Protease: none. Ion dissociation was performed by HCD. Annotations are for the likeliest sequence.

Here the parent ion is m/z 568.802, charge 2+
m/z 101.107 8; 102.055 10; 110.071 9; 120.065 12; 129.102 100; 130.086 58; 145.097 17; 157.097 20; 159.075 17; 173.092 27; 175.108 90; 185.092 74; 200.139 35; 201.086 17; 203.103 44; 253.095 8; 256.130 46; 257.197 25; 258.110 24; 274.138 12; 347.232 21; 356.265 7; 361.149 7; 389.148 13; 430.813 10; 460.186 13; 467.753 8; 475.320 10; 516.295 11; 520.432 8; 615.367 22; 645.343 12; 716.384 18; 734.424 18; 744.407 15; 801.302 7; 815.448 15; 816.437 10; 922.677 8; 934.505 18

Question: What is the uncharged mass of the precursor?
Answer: It comes to 1135.589 Da, via (m/z − 1.00728) × 2.

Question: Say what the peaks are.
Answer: y1 = 120.065 | y3 = 347.232 | y4 = 475.320 | y7 = 734.424 | y9 = 934.505 | y9^2 = 467.753 | b2 = 203.103 | b3 = 274.138 | y1-H2O = 102.055 | b2-H2O = 185.092 | b3-H2O = 256.130 | a2 = 175.108 | int(TA-CO) = 145.097 | int(TA) = 173.092 | int(AK) = 200.139 | int(AE) = 201.086 | int(KK) = 257.197 | int(AEG) = 258.110 | int(KKV) = 356.265 | int(AEGM) = 389.148 | imm K = 101.107

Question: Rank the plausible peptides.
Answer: {"TTAEGMAKKVT": "almost certain"}

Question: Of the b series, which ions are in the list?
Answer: b2 and b3.

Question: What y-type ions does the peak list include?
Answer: y1, y3, y4, y7 and y9.

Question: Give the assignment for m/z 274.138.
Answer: The peak at m/z 274.138 is assigned to b3, which represents the first 3 residues (TTA), charge 1+.